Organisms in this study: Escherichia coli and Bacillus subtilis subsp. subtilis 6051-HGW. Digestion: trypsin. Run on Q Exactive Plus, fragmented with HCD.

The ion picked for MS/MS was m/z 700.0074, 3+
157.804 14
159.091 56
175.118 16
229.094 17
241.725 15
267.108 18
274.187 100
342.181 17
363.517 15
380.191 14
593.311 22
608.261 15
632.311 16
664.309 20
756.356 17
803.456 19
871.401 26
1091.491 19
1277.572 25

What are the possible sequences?
EHLLQTVWGYDYFGDVR
Certainty: very high

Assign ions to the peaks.
274.19: y2, 159.09: imm(W), 871.40: y7, 1277.57: y10, 593.31: y5, 803.46: b7-18, 1091.49: y9, 267.11: b2, 756.36: y6, 175.12: y1, 380.19: b3

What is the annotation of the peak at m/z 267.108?
Peak at m/z 267.108, assigned b2: the first 2 residues (EH), charge 1+.

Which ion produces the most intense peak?
The m/z 274.187 peak is y2, meaning the last 2 residues (VR), charge 1+.